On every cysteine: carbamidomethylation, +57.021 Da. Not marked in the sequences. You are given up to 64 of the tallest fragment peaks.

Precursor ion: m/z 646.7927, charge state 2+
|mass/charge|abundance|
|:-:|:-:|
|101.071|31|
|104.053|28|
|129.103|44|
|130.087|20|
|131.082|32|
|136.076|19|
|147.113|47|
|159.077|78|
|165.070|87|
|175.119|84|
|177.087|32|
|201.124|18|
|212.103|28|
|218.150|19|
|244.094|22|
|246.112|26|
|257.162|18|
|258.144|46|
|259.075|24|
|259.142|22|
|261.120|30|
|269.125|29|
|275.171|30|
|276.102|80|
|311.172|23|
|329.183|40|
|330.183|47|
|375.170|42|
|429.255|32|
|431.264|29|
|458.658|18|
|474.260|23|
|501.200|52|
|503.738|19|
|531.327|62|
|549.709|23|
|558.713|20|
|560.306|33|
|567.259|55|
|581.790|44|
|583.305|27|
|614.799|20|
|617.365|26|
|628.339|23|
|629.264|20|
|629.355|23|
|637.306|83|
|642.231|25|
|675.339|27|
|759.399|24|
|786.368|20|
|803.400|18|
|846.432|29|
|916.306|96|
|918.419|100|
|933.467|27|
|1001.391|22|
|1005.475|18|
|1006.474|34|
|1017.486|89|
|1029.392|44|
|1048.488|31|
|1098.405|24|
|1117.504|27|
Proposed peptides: {"M[+15.9949]QVDQDEGVQK": "secure, 99%"}
Chemical formula: C51H85N15O22S; Monoisotopic mass: 1291.5714 Da; Mass error: -0.5 ppm; Share of listed intensity explained: 34%; Bond coverage: 7 of 10; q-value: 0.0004; Neutral mass: 1291.571 Da; Order not fixed by the main ion series: M1-Q2, D4-Q5, G8-V9
Peak identities: 147.11 (y1+), 275.17 (y2+), 431.26 (y4+), 560.31 (y5+), 675.34 (y6+), 918.42 (y8+), 1017.49 (y9+), 276.10 (b2+), 375.17 (b3+), 129.10 (y1-H2O+), 130.09 (y1-NH3+), 257.16 (y2-H2O+), 258.14 (y2-NH3+), 786.37 (y7-NH3+), 212.10 (b2-CH4SO+), 259.08 (b2-NH3+), 311.17 (b3-CH4SO+), 1001.39 (b9-NH3+), 614.80 (parent-CH4SO++), 101.07 (imm. Q), 104.05 (imm. M)
Likely co-fragmented peptide: MNDSSSSGAGGPVK, charge 2, m/z 647.29; its peaks: 759.40 (y9+), 846.43 (y10+), 933.47 (y11+), 1048.49 (y12+)

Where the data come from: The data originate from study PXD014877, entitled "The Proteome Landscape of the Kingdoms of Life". Sample conditions: organism: Gallus gallus; fraction: high-pH fraction 7. Proteins were digested with trypsin. Precursors were fragmented using HCD; instrument: Q Exactive.